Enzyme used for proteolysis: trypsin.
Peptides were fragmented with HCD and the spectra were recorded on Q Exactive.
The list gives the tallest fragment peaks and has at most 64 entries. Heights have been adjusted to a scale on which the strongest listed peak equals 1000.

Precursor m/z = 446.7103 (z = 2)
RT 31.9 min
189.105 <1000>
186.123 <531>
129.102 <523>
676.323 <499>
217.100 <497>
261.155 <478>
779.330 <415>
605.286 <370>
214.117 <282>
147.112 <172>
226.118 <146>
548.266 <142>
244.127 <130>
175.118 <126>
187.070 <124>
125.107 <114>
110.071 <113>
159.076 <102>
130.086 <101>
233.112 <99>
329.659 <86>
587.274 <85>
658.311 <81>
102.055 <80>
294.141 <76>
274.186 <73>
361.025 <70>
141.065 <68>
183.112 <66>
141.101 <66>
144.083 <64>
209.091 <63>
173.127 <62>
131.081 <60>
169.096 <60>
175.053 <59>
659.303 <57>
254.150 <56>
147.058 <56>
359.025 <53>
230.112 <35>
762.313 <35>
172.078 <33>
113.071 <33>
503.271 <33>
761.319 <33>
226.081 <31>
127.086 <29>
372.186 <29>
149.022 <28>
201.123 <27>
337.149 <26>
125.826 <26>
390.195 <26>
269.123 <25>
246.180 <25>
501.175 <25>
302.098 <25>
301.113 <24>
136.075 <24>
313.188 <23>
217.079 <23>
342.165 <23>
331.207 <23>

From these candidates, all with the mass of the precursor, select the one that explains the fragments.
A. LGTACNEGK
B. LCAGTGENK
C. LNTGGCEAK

Candidate B. Count of matched b and y ions: 2 for A, 8 for B and 2 for C.

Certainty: 99%
Fragment ions: 102.055 imm(E); 129.102 y1-H2O; 130.086 y1-NH3; 131.081 int(GT-CO); 141.065 int(GT-H2O); 147.058 int(CA-CO); 147.112 y1; 159.076 int(GT); 175.053 int(CA); 187.070 int(GE); 189.105 a2; 217.100 b2; 230.112 int(AGT); 244.127 y2-NH3; 261.155 y2; 294.141 y6-H2O^2+; 301.113 int(GEN); 329.659 y7-H2O^2+; 372.186 y3-H2O; 390.195 y3; 548.266 y5; 587.274 y6-H2O; 605.286 y6; 658.311 y7-H2O; 659.303 y7-NH3; 676.323 y7; 761.319 y8-H2O; 779.330 y8